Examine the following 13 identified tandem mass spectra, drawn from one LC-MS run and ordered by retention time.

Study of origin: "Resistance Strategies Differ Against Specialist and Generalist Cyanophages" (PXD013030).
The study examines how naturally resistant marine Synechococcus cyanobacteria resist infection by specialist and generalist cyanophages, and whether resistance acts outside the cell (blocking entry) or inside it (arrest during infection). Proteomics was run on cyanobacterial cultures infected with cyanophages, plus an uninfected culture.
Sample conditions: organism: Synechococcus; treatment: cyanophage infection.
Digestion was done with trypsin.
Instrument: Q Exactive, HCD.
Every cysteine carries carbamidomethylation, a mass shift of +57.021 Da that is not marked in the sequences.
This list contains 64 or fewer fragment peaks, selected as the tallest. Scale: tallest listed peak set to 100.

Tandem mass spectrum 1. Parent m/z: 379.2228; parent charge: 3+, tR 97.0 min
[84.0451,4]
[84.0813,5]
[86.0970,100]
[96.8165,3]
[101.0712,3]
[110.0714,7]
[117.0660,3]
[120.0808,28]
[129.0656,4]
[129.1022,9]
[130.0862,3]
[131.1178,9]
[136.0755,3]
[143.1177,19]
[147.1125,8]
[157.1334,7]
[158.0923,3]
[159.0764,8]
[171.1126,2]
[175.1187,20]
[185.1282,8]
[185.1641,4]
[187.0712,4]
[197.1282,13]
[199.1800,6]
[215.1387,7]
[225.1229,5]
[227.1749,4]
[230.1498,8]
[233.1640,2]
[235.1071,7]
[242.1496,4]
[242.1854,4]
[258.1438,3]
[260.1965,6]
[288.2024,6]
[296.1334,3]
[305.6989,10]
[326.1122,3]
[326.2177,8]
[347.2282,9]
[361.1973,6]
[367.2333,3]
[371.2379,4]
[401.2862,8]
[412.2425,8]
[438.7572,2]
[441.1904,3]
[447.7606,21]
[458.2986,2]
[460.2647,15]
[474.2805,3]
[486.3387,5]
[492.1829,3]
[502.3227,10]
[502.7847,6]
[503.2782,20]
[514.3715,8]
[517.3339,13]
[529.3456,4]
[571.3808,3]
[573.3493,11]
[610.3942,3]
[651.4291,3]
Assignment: LQAGDHLLLR (99%)
Identified fragments: 84.0451 Q-NH3 immonium, 86.0970 L/I immonium, 101.0712 Q immonium, 110.0714 H immonium, 129.0656 int AG, 158.0923 y1-NH3, 175.1187 y1, 199.1800 int LL-CO, 225.1229 b2-NH3, 227.1749 int LL, 242.1496 b2, 288.2024 y2, 326.2177 y5(2+), 401.2862 y3, 412.2425 y7(2+), 438.7572 y8-H2O(2+), 447.7606 y8(2+), 502.7847 y9-H2O(2+), 503.2782 y9-NH3(2+), 514.3715 y4, 651.4291 y5

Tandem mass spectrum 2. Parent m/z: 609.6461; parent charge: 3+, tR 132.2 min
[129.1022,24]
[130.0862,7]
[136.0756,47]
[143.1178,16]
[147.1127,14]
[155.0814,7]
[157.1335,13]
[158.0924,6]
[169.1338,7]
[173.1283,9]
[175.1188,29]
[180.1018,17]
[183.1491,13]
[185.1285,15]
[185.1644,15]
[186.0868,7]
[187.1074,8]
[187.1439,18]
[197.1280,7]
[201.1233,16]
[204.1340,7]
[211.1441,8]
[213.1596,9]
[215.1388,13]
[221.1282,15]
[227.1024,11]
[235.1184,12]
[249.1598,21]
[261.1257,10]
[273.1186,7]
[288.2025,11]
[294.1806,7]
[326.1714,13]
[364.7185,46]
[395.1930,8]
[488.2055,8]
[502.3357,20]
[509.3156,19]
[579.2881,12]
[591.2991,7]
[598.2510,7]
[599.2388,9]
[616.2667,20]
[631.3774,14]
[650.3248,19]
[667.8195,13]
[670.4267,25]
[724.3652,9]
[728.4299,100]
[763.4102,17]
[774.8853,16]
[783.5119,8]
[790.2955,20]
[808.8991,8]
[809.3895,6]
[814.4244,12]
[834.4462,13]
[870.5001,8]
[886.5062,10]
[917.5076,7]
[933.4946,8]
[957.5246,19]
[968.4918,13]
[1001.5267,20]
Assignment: SGQSQQPLDSAPEITLR (99%)
Identified fragments: 158.0924 y1-NH3, 175.1188 y1, 273.1186 b3, 288.2025 y2, 326.1714 int PLD, 364.7185 y6(2+), 488.2055 b5, 502.3357 y4, 599.2388 b6-NH3, 616.2667 b6, 631.3774 y5, 728.4299 y6, 886.5062 y8, 1001.5267 y9

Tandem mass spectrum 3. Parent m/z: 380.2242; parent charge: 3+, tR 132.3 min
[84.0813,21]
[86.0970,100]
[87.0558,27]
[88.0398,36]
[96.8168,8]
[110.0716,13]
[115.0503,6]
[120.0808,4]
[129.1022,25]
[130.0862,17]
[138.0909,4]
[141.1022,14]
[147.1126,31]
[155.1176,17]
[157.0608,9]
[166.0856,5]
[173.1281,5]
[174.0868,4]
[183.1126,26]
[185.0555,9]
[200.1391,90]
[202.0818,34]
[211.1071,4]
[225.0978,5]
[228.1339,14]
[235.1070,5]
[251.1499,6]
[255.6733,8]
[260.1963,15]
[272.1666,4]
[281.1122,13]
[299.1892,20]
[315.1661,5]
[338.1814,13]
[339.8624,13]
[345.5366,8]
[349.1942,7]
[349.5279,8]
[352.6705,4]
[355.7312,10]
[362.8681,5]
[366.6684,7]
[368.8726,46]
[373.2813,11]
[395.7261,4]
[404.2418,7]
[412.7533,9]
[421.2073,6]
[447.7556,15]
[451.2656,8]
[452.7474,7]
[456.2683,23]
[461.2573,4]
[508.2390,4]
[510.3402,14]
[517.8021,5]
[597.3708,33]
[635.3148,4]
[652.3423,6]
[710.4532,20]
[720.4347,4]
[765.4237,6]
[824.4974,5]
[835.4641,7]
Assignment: NLSNLSHLLK (99%)
Identified fragments: 84.0813 K-NH3 immonium, 86.0970 L/I immonium, 87.0558 a1, 110.0716 H immonium, 129.1022 y1-H2O, 130.0862 y1-NH3, 147.1126 y1, 174.0868 int SN-CO, 200.1391 a2, 202.0818 int SN, 211.1071 b2-NH3, 225.0978 int SH, 228.1339 b2, 251.1499 int HL, 255.6733 y4(2+), 260.1963 y2, 299.1892 y5(2+), 315.1661 b3, 338.1814 int LSH, 355.7312 y6(2+), 373.2813 y3, 404.2418 y7-NH3(2+), 412.7533 y7(2+), 447.7556 y8-NH3(2+), 451.2656 int LSHL, 456.2683 y8(2+), 510.3402 y4, 597.3708 y5, 710.4532 y6, 824.4974 y7

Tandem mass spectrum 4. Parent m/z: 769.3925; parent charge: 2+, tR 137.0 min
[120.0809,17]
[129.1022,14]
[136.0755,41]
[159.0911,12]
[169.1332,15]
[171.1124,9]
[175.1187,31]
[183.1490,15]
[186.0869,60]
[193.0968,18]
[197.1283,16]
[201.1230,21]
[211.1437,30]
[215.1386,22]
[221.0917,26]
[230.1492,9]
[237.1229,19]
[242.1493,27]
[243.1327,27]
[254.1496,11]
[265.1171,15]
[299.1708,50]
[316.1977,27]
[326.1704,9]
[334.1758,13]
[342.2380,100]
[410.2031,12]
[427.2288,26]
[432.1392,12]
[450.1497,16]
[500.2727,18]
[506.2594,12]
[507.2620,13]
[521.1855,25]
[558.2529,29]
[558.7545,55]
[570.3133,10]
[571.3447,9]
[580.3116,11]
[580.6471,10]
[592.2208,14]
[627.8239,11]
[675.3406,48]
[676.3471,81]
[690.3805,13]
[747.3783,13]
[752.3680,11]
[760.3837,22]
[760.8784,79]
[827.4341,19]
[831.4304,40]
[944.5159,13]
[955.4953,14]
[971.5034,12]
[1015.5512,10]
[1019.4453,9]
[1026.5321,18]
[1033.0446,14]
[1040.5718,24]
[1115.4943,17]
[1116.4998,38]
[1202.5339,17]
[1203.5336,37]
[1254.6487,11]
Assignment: WPDLAQHTLEATR (99%)
Identified fragments: 159.0911 W immonium, 175.1187 y1, 326.1704 int PDL, 570.3133 y10(2+), 627.8239 y11(2+), 676.3471 y12(2+), 690.3805 y6, 760.3837 parent-H2O(2+), 760.8784 parent-NH3(2+), 827.4341 y7, 955.4953 y8, 1026.5321 y9, 1254.6487 y11

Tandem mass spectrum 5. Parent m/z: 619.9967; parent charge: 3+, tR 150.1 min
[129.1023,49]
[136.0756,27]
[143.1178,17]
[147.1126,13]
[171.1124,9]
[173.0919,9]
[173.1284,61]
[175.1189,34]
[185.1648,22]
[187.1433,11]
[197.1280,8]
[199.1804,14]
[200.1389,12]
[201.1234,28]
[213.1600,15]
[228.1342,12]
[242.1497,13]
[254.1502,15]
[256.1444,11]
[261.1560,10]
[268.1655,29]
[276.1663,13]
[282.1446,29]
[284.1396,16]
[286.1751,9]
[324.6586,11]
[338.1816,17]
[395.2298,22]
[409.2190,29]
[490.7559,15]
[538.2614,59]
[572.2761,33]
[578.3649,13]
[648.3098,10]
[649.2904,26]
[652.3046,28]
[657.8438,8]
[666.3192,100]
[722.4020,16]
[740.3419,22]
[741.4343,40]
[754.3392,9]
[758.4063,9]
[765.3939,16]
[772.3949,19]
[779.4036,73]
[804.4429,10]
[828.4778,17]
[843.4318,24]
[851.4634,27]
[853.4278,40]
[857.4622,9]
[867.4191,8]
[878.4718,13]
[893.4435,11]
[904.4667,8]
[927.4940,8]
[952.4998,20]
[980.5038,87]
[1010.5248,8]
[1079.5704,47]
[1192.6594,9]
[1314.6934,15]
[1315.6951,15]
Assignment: ILTHLSGEEVLQEAYR (99%)
Identified fragments: 136.0756 Y immonium, 173.1284 int LS-CO, 175.1189 y1, 185.1648 int VL-CO, 199.1804 a2, 201.1234 int LS, 213.1600 int VL, 242.1497 int LQ, 324.6586 y5-H2O(2+), 338.1816 y2, 409.2190 y3, 490.7559 b9(2+), 538.2614 y4, 578.3649 b5, 648.3098 y5-H2O, 649.2904 y5-NH3, 666.3192 y5, 779.4036 y6, 851.4634 b8, 878.4718 y7, 980.5038 b9, 1079.5704 b10, 1192.6594 b11

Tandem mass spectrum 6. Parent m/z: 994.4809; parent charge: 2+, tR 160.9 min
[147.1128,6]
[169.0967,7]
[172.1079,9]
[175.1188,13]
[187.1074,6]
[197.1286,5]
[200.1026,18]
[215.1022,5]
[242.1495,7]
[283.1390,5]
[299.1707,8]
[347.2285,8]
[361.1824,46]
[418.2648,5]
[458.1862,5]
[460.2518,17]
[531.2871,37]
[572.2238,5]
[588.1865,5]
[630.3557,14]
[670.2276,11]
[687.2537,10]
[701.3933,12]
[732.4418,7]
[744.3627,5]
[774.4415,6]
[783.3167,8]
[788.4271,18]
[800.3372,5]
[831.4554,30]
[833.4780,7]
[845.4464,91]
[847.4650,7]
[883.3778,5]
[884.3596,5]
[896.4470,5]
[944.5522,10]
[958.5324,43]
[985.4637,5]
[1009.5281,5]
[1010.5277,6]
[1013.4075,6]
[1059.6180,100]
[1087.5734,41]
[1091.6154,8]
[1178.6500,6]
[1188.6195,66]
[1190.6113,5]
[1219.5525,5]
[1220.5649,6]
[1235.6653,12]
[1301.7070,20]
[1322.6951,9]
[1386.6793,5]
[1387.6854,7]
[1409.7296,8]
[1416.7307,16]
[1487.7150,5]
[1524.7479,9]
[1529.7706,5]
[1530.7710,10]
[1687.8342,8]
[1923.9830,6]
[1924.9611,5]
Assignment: VDENNDLTELGSAVAVGER (99%)
Identified fragments: 175.1188 y1, 187.1074 a2, 215.1022 b2, 242.1495 int AVA, 361.1824 y3, 458.1862 b4, 460.2518 y4, 531.2871 y5, 630.3557 y6, 670.2276 b6-NH3, 687.2537 b6, 701.3933 y7, 783.3167 b7-NH3, 788.4271 y8, 800.3372 b7, 845.4464 y9, 883.3778 b8-H2O, 884.3596 b8-NH3, 958.5324 y10, 1013.4075 b9-NH3, 1087.5734 y11, 1188.6195 y12, 1301.7070 y13, 1416.7307 y14, 1530.7710 y15

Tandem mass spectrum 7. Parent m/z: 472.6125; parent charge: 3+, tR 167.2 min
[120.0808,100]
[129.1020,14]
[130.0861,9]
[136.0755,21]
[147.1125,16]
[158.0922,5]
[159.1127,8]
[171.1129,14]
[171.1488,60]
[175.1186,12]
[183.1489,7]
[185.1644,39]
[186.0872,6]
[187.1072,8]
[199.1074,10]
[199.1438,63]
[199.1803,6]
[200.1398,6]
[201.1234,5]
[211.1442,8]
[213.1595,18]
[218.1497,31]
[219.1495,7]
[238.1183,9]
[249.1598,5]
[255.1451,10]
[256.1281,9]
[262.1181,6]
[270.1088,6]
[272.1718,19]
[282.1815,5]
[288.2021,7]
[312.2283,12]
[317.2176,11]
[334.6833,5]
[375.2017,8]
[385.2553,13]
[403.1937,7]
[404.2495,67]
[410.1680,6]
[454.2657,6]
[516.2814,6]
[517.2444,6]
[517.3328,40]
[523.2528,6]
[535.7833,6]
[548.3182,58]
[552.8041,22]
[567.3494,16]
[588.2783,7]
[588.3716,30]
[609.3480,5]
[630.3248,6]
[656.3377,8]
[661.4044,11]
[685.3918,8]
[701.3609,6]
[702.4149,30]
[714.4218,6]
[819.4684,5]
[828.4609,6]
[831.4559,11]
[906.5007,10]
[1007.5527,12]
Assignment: VVLPTGFNAISVAK (99%)
Identified fragments: 120.0808 F immonium, 129.1020 y1-H2O, 130.0861 y1-NH3, 147.1125 y1, 158.0922 int NA-CO, 159.1127 y3(2+), 171.1129 int VA, 171.1488 a2, 183.1489 int LP-CO, 185.1644 int VL-CO, 186.0872 int NA, 187.1072 int SV, 199.1074 int PT, 199.1438 b2, 200.1398 y2-H2O, 201.1234 y2-NH3, 211.1442 int LP, 213.1595 int VL, 218.1497 y2, 238.1183 int PTG-H2O, 256.1281 int PTG, 262.1181 int FN, 312.2283 b3, 317.2176 y3, 404.2495 y4, 517.3328 y5, 552.8041 y11(2+), 567.3494 b6, 588.2783 int PTGFNA, 588.3716 y6, 609.3480 y12(2+), 685.3918 y7-NH3, 702.4149 y7, 714.4218 b7, 828.4609 b8, 906.5007 y9, 1007.5527 y10

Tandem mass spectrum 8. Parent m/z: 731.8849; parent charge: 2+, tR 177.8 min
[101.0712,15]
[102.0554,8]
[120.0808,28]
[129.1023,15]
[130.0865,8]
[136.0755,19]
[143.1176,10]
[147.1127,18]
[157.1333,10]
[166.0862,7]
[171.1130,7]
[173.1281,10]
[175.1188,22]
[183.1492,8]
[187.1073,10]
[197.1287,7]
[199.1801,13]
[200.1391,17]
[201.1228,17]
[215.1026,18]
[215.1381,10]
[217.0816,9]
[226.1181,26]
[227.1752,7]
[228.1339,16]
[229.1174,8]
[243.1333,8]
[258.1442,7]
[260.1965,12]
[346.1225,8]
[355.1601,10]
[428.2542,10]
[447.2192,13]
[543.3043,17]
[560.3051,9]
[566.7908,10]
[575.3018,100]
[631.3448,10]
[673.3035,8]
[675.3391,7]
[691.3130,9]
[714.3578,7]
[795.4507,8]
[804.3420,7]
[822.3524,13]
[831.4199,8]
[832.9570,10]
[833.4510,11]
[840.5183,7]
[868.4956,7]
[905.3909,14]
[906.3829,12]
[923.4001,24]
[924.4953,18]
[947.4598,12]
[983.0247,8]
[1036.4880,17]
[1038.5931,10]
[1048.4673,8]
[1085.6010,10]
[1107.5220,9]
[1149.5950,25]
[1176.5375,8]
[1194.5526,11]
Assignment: VDVPQEAFM[Oxidation]AVLK (99%)
Identified fragments: 101.0712 Q immonium, 102.0554 E immonium, 120.0808 F immonium, 129.1023 y1-H2O, 130.0865 y1-NH3, 147.1127 y1, 187.1073 a2, 215.1026 b2, 260.1965 y2, 355.1601 int PQE, 543.3043 y10-CH4SO(2+), 560.3051 y5-NH3, 566.7908 y10-NH3(2+), 575.3018 y10(2+), 1085.6010 y10-CH4SO, 1149.5950 y10

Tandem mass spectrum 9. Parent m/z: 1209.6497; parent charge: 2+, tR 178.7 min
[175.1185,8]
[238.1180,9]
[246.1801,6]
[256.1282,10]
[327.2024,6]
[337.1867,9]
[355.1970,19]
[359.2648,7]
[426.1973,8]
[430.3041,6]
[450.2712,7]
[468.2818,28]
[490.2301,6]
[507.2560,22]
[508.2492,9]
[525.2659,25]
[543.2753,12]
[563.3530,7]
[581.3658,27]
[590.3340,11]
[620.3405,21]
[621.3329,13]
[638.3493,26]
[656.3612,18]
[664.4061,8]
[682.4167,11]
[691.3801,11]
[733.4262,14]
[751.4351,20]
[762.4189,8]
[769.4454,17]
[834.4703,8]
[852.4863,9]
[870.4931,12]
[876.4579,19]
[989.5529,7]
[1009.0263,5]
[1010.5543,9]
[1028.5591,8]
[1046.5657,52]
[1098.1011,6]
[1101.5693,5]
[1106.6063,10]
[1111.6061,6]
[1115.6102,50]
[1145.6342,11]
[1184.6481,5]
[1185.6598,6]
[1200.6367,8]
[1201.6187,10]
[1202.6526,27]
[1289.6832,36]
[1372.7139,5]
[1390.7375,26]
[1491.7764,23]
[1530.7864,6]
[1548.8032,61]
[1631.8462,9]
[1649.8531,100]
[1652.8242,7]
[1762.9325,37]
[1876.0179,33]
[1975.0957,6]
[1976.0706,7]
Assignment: STPGTVLITGTTSGVGLNATCALVK (99%)
Identified fragments: 238.1180 int TPG-H2O, 246.1801 y2, 256.1282 int TPG, 327.2024 int GVGL, 355.1970 int PGTV, 359.2648 y3, 426.1973 b5-H2O, 430.3041 y4, 468.2818 int PGTVL, 525.2659 b6-H2O, 543.2753 b6, 581.3658 int PGTVLI, 590.3340 y5, 638.3493 b7-H2O, 656.3612 b7, 691.3801 y6, 751.4351 b8-H2O, 762.4189 y7, 769.4454 b8, 852.4863 b9-H2O, 870.4931 b9, 876.4579 y8, 989.5529 y9, 1010.5543 b11-H2O, 1028.5591 b11, 1046.5657 y10, 1106.6063 y23-H2O(2+), 1111.6061 b12-H2O, 1115.6102 y23(2+), 1145.6342 y11, 1184.6481 y12-H2O, 1185.6598 y12-H2O+i, 1200.6367 parent-H2O(2+), 1202.6526 y12, 1289.6832 y13, 1372.7139 b15, 1390.7375 y14, 1491.7764 y15, 1530.7864 y16-H2O, 1548.8032 y16, 1631.8462 y17-H2O, 1649.8531 y17, 1762.9325 y18, 1876.0179 y19, 1975.0957 y20

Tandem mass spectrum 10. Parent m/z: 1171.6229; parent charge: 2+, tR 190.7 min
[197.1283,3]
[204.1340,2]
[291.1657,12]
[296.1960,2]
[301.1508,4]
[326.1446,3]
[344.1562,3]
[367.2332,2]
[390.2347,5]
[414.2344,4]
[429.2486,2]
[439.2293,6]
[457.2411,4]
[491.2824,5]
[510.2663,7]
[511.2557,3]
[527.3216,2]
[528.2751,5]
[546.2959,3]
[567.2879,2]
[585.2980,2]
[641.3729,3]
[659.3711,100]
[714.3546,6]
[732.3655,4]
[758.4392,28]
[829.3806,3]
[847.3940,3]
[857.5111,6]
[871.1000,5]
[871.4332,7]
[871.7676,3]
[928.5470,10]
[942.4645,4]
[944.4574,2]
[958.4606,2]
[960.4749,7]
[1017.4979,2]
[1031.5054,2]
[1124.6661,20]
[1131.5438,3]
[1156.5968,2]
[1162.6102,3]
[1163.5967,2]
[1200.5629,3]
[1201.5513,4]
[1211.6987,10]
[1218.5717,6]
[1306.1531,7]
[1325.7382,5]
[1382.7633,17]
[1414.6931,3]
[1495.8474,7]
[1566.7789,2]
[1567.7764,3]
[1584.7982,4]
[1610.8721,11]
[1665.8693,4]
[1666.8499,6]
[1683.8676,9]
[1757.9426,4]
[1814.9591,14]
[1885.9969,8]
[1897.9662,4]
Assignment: GGQTLAGFDLGNSPVAVVPATVSGK (99%)
Identified fragments: 197.1283 int PV, 204.1340 y2, 291.1657 y3, 296.1960 int VVP, 326.1446 b4-H2O, 344.1562 b4, 367.2332 int PVAV, 390.2347 y4, 414.2344 int QTLA, 439.2293 b5-H2O, 457.2411 b5, 491.2824 y5, 510.2663 b6-H2O, 511.2557 b6-NH3, 528.2751 b6, 567.2879 b7-H2O, 585.2980 b7, 659.3711 y7, 714.3546 b8-H2O, 732.3655 b8, 758.4392 y8, 829.3806 b9-H2O, 847.3940 b9, 857.5111 y9, 928.5470 y10, 942.4645 b10-H2O, 960.4749 b10, 1017.4979 b11, 1124.6661 y12, 1131.5438 b12, 1162.6102 parent-H2O(2+), 1200.5629 b13-H2O, 1201.5513 b13-NH3, 1211.6987 y13, 1218.5717 b13, 1325.7382 y14, 1382.7633 y15, 1414.6931 b15, 1495.8474 y16, 1566.7789 b17-H2O, 1567.7764 b17-NH3, 1584.7982 b17, 1610.8721 y17, 1665.8693 b18-H2O, 1666.8499 b18-NH3, 1683.8676 b18, 1757.9426 y18, 1814.9591 y19, 1885.9969 y20

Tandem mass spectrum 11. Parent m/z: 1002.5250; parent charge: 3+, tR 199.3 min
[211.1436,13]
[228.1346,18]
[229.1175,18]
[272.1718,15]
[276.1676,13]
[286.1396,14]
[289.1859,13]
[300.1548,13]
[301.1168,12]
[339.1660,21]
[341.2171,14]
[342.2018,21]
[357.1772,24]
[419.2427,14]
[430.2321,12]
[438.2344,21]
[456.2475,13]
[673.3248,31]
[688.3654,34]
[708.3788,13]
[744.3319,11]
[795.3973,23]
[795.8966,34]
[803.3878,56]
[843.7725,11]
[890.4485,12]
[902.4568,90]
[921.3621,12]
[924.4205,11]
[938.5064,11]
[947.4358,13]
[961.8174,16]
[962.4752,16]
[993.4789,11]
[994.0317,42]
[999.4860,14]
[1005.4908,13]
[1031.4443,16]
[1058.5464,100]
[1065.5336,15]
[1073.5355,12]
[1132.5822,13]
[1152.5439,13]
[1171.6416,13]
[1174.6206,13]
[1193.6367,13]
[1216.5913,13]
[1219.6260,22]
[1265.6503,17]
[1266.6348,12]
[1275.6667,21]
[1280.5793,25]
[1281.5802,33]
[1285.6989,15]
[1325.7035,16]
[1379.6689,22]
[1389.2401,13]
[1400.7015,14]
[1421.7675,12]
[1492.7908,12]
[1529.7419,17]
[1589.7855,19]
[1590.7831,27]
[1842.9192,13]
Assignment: EVGAVLFNPHVITVEDGGLGVVDGDQVAAK (90%)
Identified fragments: 228.1346 int QV, 229.1175 b2, 286.1396 b3, 289.1859 y3, 301.1168 int GDQ, 339.1660 b4-H2O, 341.2171 int GAVL, 357.1772 b4, 438.2344 b5-H2O, 456.2475 b5, 688.3654 y7, 803.3878 y8, 902.4568 y9, 994.0317 b20-H2O(2+), 1058.5464 y11, 1171.6416 y12, 1266.6348 y25-H2O(2+), 1275.6667 y25(2+), 1389.2401 y28(2+), 1400.7015 y15, 1529.7419 y16, 1842.9192 y19

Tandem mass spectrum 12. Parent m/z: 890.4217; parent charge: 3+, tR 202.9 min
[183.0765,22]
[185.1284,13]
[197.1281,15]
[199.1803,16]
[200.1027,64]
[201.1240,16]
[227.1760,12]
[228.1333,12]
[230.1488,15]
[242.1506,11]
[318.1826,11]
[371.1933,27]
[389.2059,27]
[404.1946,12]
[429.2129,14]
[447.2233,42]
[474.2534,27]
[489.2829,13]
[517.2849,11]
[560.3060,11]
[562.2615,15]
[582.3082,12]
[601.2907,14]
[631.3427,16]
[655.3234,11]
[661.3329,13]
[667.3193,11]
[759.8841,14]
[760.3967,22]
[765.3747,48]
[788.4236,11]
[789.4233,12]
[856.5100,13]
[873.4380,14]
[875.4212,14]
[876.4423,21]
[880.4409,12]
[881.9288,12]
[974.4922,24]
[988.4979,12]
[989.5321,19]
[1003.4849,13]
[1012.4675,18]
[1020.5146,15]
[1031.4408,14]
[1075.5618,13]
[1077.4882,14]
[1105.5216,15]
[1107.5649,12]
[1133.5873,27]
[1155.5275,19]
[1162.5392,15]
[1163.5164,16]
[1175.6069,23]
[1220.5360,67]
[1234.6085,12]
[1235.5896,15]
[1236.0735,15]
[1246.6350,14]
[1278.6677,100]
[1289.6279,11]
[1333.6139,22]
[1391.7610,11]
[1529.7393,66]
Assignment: AQFGIEMDFTPVIGCQDVVDYHK (90%)
Identified fragments: 183.0765 b2-NH3, 200.1027 b2, 318.1826 int FGI, 404.1946 b4, 429.2129 y7-H2O(2+), 447.2233 int FGIE, 489.2829 a5, 517.2849 b5, 562.2615 y4, 655.3234 int PVIGCQ, 661.3329 y5, 667.3193 y11(2+), 760.3967 y6, 765.3747 y13(2+), 875.4212 y7, 880.4409 y15-H2O(2+), 1003.4849 y8, 1012.4675 y17(2+), 1163.5164 y9, 1220.5360 y10, 1235.5896 y21(2+), 1333.6139 y11, 1529.7393 y13

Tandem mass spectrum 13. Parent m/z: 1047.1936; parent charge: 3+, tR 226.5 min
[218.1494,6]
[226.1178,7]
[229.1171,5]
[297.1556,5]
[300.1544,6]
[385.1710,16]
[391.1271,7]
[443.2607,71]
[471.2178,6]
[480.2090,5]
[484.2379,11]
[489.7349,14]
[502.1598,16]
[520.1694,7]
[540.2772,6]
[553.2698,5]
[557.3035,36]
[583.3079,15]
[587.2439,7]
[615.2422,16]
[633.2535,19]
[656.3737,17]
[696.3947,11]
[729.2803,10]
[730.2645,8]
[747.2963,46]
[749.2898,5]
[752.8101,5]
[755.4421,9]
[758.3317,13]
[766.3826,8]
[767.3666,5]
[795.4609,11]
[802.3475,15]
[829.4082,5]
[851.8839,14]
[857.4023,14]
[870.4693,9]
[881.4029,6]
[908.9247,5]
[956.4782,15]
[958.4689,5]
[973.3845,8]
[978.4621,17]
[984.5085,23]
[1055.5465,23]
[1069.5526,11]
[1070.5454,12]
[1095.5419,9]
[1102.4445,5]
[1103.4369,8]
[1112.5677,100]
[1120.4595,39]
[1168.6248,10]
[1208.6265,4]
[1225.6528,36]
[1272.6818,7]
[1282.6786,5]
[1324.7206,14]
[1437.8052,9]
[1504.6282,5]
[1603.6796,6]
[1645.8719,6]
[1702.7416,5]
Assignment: EM[Oxidation]DQINPEFPATDVVLVLGANDVVNPQAK (99%)
Identified fragments: 218.1494 y2, 226.1178 int PQ, 297.1556 int PQA, 385.1710 int PATD, 391.1271 int M[Oxidation]DQ, 443.2607 y4, 471.2178 int DQIN, 484.2379 int PATDV, 502.1598 b4-H2O, 520.1694 b4, 540.2772 y5-NH3, 557.3035 y5, 583.3079 int PATDVV, 615.2422 b5-H2O, 633.2535 b5, 656.3737 y6, 729.2803 b6-H2O, 730.2645 b6-NH3, 747.2963 b6, 755.4421 y7, 870.4693 y8, 973.3845 b8, 984.5085 y9, 1055.5465 y10, 1095.5419 y11-NH3, 1102.4445 b9-H2O, 1103.4369 b9-NH3, 1112.5677 y11, 1120.4595 b9, 1208.6265 y12-NH3, 1225.6528 y12, 1324.7206 y13, 1437.8052 y14, 1504.6282 b13, 1603.6796 b14